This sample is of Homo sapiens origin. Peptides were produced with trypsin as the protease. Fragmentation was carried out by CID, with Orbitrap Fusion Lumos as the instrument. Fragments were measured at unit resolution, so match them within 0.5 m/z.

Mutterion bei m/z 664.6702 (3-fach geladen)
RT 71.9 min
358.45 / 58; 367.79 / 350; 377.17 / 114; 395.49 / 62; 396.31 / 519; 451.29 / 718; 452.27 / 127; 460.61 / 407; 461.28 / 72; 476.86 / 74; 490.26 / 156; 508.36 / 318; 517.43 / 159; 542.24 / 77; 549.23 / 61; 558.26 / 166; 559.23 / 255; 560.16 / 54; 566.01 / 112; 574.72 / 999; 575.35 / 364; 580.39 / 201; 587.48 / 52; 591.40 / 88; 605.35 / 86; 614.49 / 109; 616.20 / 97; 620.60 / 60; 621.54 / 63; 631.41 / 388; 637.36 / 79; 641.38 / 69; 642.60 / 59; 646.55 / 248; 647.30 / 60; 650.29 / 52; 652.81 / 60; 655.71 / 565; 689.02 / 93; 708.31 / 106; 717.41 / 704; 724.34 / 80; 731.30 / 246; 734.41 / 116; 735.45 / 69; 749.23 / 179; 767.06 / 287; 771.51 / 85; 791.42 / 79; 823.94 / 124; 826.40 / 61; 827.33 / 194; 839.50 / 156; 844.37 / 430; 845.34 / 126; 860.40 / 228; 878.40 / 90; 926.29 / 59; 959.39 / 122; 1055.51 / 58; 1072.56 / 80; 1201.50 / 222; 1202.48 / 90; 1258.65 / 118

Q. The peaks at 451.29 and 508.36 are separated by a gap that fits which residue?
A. Difference 57.07, in line with glycine (G) (residue mass 57.02).

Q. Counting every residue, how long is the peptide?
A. Number of residues: 16.

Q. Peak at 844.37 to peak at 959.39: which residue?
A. Taking the difference yields 115.02, in agreement with aspartate (D), residue mass 115.03.

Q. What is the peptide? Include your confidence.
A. MDVNVGDIDIEGPEGK[+304.2071] 0.99

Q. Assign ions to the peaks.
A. 367.79 = y4++, 396.31 = y5++, 451.29 = y1+, 452.27 = y1+ M+1, 490.26 = y2-H2O+, 508.36 = y2+, 517.43 = y7++, 542.24 = b5-NH3+, 559.23 = b5+, 560.16 = b5+ M+1, 566.01 = y8-H2O++, 574.72 = y8++, 616.20 = b6+, 631.41 = y9++, 637.36 = y3+, 689.02 = y10++, 708.31 = y11-H2O++, 717.41 = y11++, 731.30 = b7+, 734.41 = y4+, 735.45 = y4+ M+1, 767.06 = y12++, 771.51 = b15++, 791.42 = y5+, 823.94 = y13++, 826.40 = b8-H2O+, 827.33 = b8-NH3+, 844.37 = b8+, 845.34 = b8+ M+1, 959.39 = b9+, 1055.51 = b10-NH3+, 1072.56 = b10+, 1201.50 = b11+, 1202.48 = b11+ M+1, 1258.65 = b12+

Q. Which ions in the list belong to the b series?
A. b5, b6, b7, b8, b9, b10, b11, b12 and b15.

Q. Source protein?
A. Neuroblast differentiation-associated protein AHNAK (AHNAK, Q09666), residues 1620 to 1635.

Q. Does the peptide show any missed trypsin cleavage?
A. Count: 0.

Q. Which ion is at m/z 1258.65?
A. The peak at m/z 1258.65 is the ion b12+, which here means the first 12 residues (MDVNVGDIDIEG), charge 1+.